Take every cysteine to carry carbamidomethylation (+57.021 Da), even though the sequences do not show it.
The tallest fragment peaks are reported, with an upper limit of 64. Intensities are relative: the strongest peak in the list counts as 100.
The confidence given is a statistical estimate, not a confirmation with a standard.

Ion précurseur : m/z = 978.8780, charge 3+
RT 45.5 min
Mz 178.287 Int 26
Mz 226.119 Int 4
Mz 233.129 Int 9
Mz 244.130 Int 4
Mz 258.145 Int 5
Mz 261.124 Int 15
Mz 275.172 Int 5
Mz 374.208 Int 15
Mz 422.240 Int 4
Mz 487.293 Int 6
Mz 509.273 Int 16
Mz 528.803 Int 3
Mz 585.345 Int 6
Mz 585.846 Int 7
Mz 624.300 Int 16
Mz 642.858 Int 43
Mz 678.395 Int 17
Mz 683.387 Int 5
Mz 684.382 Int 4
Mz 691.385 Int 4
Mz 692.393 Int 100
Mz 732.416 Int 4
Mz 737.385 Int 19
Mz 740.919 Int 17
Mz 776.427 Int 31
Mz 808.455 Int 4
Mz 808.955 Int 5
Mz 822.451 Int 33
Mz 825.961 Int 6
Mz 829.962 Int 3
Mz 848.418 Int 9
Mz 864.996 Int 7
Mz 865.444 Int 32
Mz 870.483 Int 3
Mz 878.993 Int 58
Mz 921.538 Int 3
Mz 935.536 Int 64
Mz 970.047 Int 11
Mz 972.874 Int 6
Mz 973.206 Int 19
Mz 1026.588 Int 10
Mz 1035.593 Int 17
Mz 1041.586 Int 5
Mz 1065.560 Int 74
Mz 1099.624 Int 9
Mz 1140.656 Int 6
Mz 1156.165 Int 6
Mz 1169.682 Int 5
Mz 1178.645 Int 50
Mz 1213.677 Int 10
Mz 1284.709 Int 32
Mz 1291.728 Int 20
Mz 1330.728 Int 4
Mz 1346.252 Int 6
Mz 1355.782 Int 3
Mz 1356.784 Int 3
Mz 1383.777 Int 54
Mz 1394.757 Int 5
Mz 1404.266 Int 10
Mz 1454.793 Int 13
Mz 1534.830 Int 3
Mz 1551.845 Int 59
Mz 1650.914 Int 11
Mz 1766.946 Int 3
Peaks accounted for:
275.172 y2
422.240 y3
509.273 y4
624.300 y5
737.385 y6
865.444 y7
1065.560 y9
1178.645 y10
1291.728 y11
1454.793 y12
1551.845 y13
776.427 y13++
1650.914 y14
825.961 y14++
1346.252 y23++
244.130 b2
732.416 b6
528.803 b9++
1169.682 b10
585.345 b10++
1284.709 b11
642.858 b11++
1383.777 b12
692.393 b12++
740.919 b13++
822.451 b14++
878.993 b15++
935.536 b16++
1035.593 b18++
1099.624 b19++
1156.165 b20++
1213.677 b21++
1330.728 b23++
1394.757 b24++
258.145 y2-NH3
848.418 y7-NH3
1534.830 y13-NH3
226.119 b2-H2O
683.387 b12-H2O++
870.483 b15-NH3++
970.047 b17-H2O++
1026.588 b18-H2O++
1355.782 a12
972.874 precursor-H2O+++
973.206 precursor-NH3+++
233.129 internal-PY-CO
261.124 internal-PY
374.208 internal-PYL
487.293 internal-PYLL
585.846 b10++ iso1
1356.784 a12 iso1
Match: KDFGKRPQVLDVPYLLSIQLDSFQK [0.99]
Mods: none; Calculated mass: 2933.6015 Da; Precursor error: +3.6 ppm; Matched intensity: 91%; Backbone bonds with an ion: 17 of 24; Source protein: DNA-directed RNA polymerase subunit beta (rpoB, P0A8V4); Position in protein: 13-37; Observed mass: 2933.612 Da

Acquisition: In terms of species, the sample is from Escherichia coli. Sample conditions: fraction: peptide SEC fraction 6. The proteins were cleaved with trypsin. Spectra were recorded on Orbitrap Fusion Lumos using HCD fragmentation.